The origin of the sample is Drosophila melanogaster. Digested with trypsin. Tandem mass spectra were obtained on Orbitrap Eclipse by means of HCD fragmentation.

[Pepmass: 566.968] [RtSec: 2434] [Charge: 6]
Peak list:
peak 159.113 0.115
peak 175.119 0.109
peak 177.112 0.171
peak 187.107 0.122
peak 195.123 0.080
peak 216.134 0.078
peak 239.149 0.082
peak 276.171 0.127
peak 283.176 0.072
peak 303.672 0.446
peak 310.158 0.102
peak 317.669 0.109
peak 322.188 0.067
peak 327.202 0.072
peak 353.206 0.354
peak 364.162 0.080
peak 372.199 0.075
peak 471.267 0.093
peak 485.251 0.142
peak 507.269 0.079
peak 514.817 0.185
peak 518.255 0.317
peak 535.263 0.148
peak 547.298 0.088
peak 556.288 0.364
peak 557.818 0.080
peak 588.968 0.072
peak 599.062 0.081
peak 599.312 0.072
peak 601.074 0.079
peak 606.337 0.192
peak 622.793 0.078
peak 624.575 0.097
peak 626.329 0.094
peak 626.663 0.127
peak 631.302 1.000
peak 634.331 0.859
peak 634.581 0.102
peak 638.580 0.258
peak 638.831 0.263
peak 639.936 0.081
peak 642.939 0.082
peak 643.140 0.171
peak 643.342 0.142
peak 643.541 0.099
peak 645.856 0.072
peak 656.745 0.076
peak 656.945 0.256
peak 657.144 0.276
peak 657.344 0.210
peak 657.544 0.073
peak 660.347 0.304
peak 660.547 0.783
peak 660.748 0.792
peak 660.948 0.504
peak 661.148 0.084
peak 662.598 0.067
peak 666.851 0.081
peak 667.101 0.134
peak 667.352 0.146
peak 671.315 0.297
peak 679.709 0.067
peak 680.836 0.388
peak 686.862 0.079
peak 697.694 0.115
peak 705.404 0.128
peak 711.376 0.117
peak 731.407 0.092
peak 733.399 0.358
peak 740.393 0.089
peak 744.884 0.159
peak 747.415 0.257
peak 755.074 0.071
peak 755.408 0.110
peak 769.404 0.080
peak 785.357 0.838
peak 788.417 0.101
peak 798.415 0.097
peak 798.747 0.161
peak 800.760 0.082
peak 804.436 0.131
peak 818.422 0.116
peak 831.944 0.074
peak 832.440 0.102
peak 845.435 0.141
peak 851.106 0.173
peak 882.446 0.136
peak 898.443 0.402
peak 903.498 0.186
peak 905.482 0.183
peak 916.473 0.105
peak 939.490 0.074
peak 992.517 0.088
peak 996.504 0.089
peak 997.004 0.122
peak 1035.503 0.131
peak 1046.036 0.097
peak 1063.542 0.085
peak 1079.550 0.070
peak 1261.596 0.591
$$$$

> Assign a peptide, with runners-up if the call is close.
VSQRYVIGTSSKVDLGAFKVPEHLNDAYFR - firm, 99%

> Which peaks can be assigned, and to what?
{"631.30": "y10++", "634.33": "b5", "785.36": "y6", "1261.60": "y10", "898.44": "y7", "680.84": "y11++", "556.29": "y4", "733.40": "b6", "518.26": "y8++", "671.32": "y5", "606.34": "a5", "903.50": "b8", "851.11": "y23+++", "798.75": "y21+++ isotope", "744.88": "y12++", "535.26": "internal-SQRY", "485.25": "y3", "882.45": "y15++", "1035.50": "y8", "705.40": "a6", "626.66": "y16+++ isotope", "276.17": "internal-FK", "997.00": "y17++ isotope", "187.11": "b2", "818.42": "y13++", "697.69": "y18+++", "159.11": "a2", "317.67": "b5++", "175.12": "y1", "798.42": "y21+++", "1046.04": "y18++", "626.33": "y16+++", "471.27": "b4", "996.50": "y17++", "740.39": "y19+++", "547.30": "internal-QRYV", "364.16": "internal-PEH", "769.40": "y20+++", "622.79": "y10-NH3++", "216.13": "internal-SK", "372.20": "internal-SQR", "322.19": "y2", "679.71": "b19+++"}